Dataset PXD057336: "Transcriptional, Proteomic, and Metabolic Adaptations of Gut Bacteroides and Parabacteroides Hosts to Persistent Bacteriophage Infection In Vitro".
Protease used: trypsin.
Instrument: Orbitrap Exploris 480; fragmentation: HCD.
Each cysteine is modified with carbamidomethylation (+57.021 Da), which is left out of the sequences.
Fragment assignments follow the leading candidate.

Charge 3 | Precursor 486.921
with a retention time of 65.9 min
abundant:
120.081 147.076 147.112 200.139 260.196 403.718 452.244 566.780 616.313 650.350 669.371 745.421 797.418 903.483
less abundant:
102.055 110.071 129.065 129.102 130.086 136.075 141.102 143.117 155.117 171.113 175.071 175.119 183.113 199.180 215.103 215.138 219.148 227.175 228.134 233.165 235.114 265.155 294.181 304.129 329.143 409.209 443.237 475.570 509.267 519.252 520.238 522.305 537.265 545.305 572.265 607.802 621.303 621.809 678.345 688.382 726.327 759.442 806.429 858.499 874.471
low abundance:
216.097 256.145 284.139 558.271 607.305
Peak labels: 175.119 (y1); 522.305 (y4); 669.371 (y5); 806.429 (y6); 403.718 (y6++); 903.483 (y7); 452.244 (y7++); 509.267 (y8++); 566.780 (y9++); 616.313 (y10++); 228.134 (b2); 443.237 (y7-H2O++); 558.271 (y9-NH3++); 607.305 (y10-H2O++); 607.802 (y10-NH3++); 200.139 (a2); 215.103 (int VD); 329.143 (int VDN); 110.071 (immonium H); 120.081 (immonium F)
Candidate: NIVDNPHFTFVR (prob. 98%)
Elemental formula: C67H99N19O18
Intensity explained: 50%
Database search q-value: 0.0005
Protein match: Ribosomal RNA small subunit methyltransferase H (rsmH, A0AAQ0LSP4)
Organism: Bacteroides intestinalis
Neutral mass: 1457.741 Da
Likely interfering peptide: SSFLQDFK, charge 2, m/z 486.24; its peaks: 147.112 (y1); 175.071 (b2); 294.181 (y2); 409.209 (y3); 537.265 (y4); 650.350 (y5); 797.418 (y6)